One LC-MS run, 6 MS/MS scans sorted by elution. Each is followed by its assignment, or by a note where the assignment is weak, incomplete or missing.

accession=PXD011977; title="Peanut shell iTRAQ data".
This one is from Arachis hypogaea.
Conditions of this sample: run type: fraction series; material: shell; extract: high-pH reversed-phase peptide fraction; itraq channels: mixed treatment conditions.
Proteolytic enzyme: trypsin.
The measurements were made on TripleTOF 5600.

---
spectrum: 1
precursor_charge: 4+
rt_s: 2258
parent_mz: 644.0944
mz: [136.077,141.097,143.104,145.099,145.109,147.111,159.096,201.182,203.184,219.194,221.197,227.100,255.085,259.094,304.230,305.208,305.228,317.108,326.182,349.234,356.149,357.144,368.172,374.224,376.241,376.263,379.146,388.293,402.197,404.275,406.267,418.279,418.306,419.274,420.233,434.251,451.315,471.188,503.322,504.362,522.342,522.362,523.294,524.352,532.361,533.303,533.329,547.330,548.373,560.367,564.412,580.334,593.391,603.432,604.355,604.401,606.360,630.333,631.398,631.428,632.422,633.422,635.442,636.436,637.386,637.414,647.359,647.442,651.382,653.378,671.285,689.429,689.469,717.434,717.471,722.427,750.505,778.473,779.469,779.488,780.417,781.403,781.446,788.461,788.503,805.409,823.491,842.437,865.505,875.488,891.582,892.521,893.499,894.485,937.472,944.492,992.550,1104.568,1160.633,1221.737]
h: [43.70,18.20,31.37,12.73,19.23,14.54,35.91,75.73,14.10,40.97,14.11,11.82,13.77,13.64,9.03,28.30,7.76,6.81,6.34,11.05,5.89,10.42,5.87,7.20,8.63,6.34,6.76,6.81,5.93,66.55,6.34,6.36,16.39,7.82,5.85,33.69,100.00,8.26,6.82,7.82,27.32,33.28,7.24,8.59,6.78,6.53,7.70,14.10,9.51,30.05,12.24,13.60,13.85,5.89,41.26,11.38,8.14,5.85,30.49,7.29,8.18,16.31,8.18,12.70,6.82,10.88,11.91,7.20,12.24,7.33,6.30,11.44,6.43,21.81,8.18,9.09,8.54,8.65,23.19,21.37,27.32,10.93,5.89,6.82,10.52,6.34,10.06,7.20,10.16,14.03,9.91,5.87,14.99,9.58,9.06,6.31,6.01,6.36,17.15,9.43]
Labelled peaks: y1 = 451.32 | imm(Y) = 136.08 | b3 = 604.36 | b1 = 434.25 | tag ion = 305.21 | b4 = 717.43 | b2 = 547.33 | b6 = 875.49 | y2 = 637.39 | b5 = 788.46 | b8 = 1104.57 | a1 = 406.27
Proposed peptide: [iTRAQ8plex]-EIGLASNN[Deamidated]IGSYINGQWK[iTRAQ8plex] - 30% or [iTRAQ8plex]-EIGLASN[Deamidated]NIGSYINGQWK[iTRAQ8plex] - 25% or [iTRAQ8plex]-EIGLASNNIGSYIN[Deamidated]GQWK[iTRAQ8plex] - 15%

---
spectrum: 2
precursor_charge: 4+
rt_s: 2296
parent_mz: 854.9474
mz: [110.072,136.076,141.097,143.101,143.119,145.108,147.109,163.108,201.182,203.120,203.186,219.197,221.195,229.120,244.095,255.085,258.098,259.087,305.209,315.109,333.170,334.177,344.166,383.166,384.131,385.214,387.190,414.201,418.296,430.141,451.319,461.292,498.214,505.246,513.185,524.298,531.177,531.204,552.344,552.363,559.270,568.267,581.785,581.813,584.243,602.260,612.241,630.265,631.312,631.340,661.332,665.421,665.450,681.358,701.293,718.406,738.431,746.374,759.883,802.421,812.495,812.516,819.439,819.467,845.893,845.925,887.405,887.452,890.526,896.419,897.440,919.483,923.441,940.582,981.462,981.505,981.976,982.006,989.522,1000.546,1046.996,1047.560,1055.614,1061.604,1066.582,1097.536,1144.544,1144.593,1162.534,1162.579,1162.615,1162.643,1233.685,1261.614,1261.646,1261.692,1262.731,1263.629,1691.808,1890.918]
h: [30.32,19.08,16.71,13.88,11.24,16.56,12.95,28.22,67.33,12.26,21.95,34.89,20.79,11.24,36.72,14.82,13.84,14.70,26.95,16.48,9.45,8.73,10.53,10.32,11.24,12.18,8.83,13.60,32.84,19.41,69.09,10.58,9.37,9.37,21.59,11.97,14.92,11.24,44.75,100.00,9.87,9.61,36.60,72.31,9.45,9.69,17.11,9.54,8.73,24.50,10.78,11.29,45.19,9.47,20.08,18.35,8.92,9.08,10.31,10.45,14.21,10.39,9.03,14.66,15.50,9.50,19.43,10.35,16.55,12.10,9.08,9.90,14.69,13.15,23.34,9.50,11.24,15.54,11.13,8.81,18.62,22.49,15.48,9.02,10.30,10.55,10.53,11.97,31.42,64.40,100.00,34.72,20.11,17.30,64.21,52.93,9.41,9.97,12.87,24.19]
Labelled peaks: y2 = 552.36 | b7 = 1162.62 | b7^2 = 581.81 | y1 = 451.32 | b8 = 1261.69 | y3 = 665.45 | b8^2 = 631.34 | b14 = 1890.92 | b15^2 = 981.46 | b6 = 1047.56 | b13-18^2 = 887.41 | internal-PC[Carbamidomethyl]GN[Deamidated] = 430.14 | b16^2 = 1047.00 | b3 = 718.41 | b12^2 = 845.89 | y6 = 1055.61 | b4 = 819.47 | internal-GLDQ = 414.20 | y5 = 940.58 | b13^2 = 896.42 | b6^2 = 524.30 | b7-18 = 1144.59 | b4-17 = 802.42 | y4 = 812.52 | b10^2 = 759.88 | internal-N[Deamidated]TVA = 387.19
Proposed peptide: [iTRAQ8plex]-RQETVEDVPC[Carbamidomethyl]GN[Deamidated]TVAMVGLDQFITK[iTRAQ8plex] - 95%

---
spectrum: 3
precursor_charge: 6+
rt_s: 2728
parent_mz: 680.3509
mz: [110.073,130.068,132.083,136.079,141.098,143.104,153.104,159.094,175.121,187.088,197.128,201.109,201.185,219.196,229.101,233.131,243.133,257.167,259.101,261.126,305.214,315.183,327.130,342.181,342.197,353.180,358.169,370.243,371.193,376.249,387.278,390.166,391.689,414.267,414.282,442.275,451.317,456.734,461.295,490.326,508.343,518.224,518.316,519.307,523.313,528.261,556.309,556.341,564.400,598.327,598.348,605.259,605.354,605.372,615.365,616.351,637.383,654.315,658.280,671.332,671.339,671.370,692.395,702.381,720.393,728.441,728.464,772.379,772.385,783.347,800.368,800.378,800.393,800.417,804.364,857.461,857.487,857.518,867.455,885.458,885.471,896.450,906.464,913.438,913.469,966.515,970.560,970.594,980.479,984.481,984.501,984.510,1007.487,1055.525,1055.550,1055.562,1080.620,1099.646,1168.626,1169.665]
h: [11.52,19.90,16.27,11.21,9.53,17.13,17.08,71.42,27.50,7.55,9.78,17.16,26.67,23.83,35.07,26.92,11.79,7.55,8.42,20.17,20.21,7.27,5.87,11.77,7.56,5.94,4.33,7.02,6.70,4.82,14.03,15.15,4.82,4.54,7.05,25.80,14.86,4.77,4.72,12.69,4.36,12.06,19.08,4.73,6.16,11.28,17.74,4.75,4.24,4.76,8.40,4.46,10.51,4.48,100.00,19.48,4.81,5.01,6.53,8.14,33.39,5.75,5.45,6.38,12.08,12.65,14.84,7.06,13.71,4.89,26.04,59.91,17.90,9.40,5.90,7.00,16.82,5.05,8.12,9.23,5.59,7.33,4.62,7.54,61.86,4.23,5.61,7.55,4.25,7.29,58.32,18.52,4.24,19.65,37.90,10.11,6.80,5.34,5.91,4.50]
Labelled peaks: y5 = 615.37 | imm(W) = 159.09 | b5 = 913.47 | b4 = 800.38 | b6 = 984.50 | b7 = 1055.55 | internal-PM = 229.10 | b3 = 671.34 | y1 = 175.12 | b1 = 442.28 | tag ion = 305.21 | y4 = 518.32 | b2 = 556.31 | y7 = 857.49 | internal-PYE = 390.17 | y3 = 387.28 | a4 = 772.39 | internal-GK[iTRAQ8plex] = 490.33 | y6 = 728.44 | internal-PYEQ = 518.22 | internal-EL = 243.13 | imm(H) = 110.07 | internal-N[Deamidated]GK[iTRAQ8plex] = 605.35 | y5-17 = 598.35 | b5-17 = 896.45 | a1 = 414.28 | y3-17 = 370.24 | y9-18 = 1080.62 | internal-QIE = 371.19 | internal-QIE-18 = 353.18 | b8 = 1168.63 | y8 = 970.56 | a5 = 885.47 | b3-17 = 654.32 | b4-17 = 783.35 | b4-18^2 = 391.69 | y10 = 1169.67 | internal-PYEQS = 605.26
Proposed peptide: [iTRAQ8plex]-HNDELAALETWDN[Deamidated]GK[iTRAQ8plex]PYEQSAQIEIPMLVR - 65% or [iTRAQ8plex]-HNDELAALETWDNGK[iTRAQ8plex]PYEQSAQIEIPMLVR at M+1 - 20%

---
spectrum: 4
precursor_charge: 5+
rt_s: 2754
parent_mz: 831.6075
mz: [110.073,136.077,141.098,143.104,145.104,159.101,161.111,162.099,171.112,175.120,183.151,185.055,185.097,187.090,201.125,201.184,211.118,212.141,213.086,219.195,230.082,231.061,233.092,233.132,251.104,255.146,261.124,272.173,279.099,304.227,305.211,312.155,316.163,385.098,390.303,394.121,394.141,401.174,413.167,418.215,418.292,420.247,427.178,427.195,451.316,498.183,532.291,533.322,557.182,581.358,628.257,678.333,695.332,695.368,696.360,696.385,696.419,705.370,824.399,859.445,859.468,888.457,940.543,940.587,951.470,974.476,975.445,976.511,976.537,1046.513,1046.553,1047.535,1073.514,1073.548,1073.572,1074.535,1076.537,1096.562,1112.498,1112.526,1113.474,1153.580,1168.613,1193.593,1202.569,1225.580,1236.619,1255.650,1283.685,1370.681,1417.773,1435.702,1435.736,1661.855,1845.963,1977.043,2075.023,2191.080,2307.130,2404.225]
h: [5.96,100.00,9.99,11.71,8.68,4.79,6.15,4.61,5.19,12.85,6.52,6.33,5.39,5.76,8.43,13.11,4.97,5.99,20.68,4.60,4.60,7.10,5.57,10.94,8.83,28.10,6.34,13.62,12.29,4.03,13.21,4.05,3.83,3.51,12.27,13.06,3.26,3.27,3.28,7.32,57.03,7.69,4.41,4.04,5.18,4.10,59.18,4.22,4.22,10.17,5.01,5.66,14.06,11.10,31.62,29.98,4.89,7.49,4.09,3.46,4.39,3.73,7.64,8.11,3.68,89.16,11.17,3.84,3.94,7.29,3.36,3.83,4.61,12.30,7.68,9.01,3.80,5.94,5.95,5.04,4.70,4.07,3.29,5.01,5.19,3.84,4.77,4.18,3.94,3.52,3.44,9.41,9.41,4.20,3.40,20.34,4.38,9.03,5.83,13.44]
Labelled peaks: imm(Y) = 136.08 | b5 = 974.48 | y4 = 532.29 | b1 = 418.29 | b3 = 696.39 | y2-17 = 255.15 | internal-PD = 213.09 | y18 = 1977.04 | y2 = 272.17 | tag ion = 305.21 | internal-DYD = 394.12 | y1 = 175.12 | b6 = 1073.55 | internal-YD = 279.10 | a1 = 390.30 | b2 = 581.36 | y13 = 1435.74 | y20 = 2191.08 | internal-YD-28 = 251.10 | internal-SL = 201.13 | y3-17 = 418.22 | y19^2 = 1046.51 | internal-N[Deamidated]D = 231.06 | internal-YP = 261.12 | y10 = 1112.50 | y5-17 = 678.33 | internal-LG = 171.11 | internal-PDVDNS = 628.26 | y22-17^2 = 1193.59 | b7 = 1236.62 | y19-17 = 2075.02 | y6 = 824.40 | y21^2 = 1153.58 | internal-PDV = 312.16 | y11 = 1225.58 | b4 = 859.45 | y17-17 = 1845.96
Proposed peptide: [iTRAQ8plex]-IYDYDVYN[Deamidated]DLGNPDVDNSLARPILGGSSEYPYPR at M+1 - 45% or [iTRAQ8plex]-IYDYDVYNDLGN[Deamidated]PDVDNSLARPILGGSSEYPYPR at M+1 - 35% or [iTRAQ8plex]-IYDYDVYN[Deamidated]DLGN[Deamidated]PDVDNSLARPILGGSSEYPYPR - 5%

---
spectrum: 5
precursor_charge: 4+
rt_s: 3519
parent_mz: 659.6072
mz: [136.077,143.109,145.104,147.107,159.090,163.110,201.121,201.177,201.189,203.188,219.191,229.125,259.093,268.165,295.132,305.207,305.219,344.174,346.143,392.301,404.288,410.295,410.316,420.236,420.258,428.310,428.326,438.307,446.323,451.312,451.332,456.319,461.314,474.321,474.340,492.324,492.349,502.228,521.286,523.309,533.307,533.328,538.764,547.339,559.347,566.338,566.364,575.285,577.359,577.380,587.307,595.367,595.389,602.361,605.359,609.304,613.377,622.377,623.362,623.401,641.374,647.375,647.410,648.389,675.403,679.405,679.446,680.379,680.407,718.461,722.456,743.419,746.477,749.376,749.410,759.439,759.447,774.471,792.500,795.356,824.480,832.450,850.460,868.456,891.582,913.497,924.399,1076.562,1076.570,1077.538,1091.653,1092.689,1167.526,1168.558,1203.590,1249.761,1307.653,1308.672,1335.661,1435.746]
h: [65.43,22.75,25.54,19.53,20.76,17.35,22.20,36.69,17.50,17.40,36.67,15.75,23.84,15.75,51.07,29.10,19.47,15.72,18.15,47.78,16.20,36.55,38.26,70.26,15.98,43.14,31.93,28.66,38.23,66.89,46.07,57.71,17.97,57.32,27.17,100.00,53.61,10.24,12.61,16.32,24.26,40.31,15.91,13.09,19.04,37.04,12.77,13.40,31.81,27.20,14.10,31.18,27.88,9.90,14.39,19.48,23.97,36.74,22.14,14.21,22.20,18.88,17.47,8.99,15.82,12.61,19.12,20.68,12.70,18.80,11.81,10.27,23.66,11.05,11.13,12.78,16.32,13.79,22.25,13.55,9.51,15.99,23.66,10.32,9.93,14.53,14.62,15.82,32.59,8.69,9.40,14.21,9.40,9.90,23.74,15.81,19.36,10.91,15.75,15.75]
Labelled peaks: b1 = 420.24 | y1 = 451.31 | imm(Y) = 136.08 | b2 = 533.33 | y2 = 566.34 | tag ion = 305.21 | b8 = 1203.59 | b5-18 = 850.46 | y4 = 792.50 | b3 = 680.38 | b4-18 = 749.41 | b5 = 868.46 | y5 = 891.58
Proposed peptide: [iTRAQ8plex]-N[Deamidated]LFSTYGDLEEAVVILDK[iTRAQ8plex] - 99%

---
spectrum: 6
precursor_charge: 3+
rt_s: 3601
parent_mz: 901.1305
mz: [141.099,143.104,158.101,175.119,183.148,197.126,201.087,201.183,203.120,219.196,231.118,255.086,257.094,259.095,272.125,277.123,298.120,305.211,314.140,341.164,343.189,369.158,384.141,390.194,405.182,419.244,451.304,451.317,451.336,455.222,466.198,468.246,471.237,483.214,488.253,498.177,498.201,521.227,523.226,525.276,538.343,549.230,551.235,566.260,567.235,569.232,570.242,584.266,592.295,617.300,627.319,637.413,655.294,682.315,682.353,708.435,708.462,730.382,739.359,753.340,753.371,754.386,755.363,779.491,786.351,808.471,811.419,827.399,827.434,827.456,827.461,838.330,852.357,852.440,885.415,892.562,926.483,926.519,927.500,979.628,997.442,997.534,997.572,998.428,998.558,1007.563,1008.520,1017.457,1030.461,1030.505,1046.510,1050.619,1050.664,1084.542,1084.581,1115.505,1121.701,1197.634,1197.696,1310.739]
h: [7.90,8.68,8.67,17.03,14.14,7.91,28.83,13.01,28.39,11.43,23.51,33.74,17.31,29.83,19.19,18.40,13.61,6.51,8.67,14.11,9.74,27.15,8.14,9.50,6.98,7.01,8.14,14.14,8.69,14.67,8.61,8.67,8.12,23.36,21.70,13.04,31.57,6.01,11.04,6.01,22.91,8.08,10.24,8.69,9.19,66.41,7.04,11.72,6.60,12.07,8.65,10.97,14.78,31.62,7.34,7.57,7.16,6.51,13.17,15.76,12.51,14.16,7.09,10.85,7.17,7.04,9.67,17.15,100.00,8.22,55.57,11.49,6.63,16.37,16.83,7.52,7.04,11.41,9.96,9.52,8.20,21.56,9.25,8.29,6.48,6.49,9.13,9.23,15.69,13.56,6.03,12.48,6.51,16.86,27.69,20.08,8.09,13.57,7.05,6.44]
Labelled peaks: y7 = 827.43 | a2 = 203.12 | y10 = 1084.58 | b2 = 231.12 | y4 = 488.25 | y9 = 997.53 | b11 = 1115.51 | y1 = 175.12 | y5 = 617.30 | internal-PGDNVT = 584.27 | y8 = 926.52 | internal-PLEQ = 468.25 | b10-18 = 998.43 | y4-17 = 471.24 | y6 = 730.38 | y12 = 1310.74
Proposed peptide: MVMPGDNVTAVFELISAVPLEQGQR - 90%